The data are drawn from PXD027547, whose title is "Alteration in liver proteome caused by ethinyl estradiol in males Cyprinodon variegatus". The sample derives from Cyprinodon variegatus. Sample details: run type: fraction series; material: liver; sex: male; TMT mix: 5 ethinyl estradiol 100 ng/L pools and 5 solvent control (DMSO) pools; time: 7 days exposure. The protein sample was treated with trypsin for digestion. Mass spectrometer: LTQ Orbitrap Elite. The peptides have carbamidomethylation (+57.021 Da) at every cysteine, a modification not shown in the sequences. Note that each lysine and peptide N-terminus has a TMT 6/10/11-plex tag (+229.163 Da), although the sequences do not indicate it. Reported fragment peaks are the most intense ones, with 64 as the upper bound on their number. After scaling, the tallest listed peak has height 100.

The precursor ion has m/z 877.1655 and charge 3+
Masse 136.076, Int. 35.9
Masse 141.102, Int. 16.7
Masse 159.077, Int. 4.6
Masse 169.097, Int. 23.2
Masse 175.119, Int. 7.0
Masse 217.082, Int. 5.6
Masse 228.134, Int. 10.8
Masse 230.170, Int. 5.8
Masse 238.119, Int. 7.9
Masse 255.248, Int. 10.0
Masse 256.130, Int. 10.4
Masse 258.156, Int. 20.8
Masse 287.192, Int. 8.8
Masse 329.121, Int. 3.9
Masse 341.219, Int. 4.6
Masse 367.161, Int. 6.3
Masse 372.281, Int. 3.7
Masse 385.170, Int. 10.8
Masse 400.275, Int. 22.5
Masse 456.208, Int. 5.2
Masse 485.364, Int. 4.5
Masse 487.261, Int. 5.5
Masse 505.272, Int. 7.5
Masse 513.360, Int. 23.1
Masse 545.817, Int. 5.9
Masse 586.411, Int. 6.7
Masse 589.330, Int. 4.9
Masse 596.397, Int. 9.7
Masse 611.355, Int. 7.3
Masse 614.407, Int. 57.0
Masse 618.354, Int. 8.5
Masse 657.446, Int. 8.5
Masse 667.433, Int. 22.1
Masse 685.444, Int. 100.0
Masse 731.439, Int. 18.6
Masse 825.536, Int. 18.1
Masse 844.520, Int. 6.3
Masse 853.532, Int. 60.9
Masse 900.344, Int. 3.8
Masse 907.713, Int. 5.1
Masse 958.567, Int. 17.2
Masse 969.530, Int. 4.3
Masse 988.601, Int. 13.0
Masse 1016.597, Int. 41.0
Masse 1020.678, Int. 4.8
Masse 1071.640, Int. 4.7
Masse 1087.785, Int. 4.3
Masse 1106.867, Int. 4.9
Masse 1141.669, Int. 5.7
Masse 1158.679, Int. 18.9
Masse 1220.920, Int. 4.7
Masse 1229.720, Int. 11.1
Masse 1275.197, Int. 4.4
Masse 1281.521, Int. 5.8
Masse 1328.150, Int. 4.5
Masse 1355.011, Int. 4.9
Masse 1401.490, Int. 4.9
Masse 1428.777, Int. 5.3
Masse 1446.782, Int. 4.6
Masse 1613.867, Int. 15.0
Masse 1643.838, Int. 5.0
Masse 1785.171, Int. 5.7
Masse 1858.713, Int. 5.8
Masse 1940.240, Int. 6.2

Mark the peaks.
immonium Y (136.076); int AP-CO (141.102); int AS (159.077); int AP (169.097); y1 (175.119); int SE (217.082); int LN (228.134); whole tag (230.170); int PAS-H2O (238.119); int PAS (256.130); y2-H2O (258.156); b1 (287.192); int LNI (341.219); a2 (372.281); int PASE (385.170); b2 (400.275); int PASEA (456.208); a3 (485.364); y5-H2O (487.261); y5 (505.272); b3 (513.360); a4 (586.411); b4-H2O (596.397); b4 (614.407); y6 (618.354); a5 (657.446); b5-H2O (667.433); b5 (685.444); y7 (731.439); a7 (825.536); y8 (844.520); b7 (853.532); y9 (958.567); a8 (988.601); b8 (1016.597); y11 (1158.679); y12 (1229.720); y14-NH3 (1428.777)

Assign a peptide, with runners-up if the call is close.
GIITAPAYPASEASLNIIITGATR
Match probability: 0.99

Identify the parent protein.
Hydroxysteroid (11-beta) dehydrogenase 1-like a (A0A3Q2EB19), residues 228 to 251.